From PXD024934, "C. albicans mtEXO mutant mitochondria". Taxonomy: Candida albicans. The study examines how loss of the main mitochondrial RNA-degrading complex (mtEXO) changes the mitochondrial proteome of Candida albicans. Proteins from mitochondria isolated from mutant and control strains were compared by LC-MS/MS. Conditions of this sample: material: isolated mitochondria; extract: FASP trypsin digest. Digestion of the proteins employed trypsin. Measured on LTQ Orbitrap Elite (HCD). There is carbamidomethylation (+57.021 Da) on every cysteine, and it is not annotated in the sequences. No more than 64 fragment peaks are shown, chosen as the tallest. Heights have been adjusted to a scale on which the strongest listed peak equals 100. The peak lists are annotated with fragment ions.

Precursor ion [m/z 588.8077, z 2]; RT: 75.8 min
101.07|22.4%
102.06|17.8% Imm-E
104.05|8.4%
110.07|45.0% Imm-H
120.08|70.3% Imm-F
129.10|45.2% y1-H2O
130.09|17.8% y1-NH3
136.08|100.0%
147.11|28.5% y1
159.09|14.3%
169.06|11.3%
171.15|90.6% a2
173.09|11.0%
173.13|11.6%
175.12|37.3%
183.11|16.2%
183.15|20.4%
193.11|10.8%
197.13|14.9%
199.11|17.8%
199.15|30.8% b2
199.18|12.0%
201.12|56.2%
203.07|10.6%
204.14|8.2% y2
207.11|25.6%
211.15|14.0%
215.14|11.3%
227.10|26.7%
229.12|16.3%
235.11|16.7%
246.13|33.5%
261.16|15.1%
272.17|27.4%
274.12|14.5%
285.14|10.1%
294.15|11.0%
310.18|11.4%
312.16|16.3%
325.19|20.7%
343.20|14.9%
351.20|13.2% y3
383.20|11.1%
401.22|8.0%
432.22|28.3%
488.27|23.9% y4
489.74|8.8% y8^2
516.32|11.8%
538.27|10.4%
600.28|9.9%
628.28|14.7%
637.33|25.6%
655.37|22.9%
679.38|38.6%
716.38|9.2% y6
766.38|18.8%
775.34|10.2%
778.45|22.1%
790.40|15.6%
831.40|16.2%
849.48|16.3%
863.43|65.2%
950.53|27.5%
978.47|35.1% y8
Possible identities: {"VVFDEVHFGK": 0.99}
PTMs: none; Elemental formula: C56H81N13O15; Calculated monoisotopic mass: 1175.5975 Da; Precursor mass error: +2.8 ppm; Matched intensity: 30%; Backbone bonds with an ion: 6 of 9; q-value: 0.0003; Protein match: Dolichyl-phosphate-mannose--protein mannosyltransferase 4 (PMT4, Q59X23); Organism: Candida albicans; Precursor neutral mass: 1175.601 Da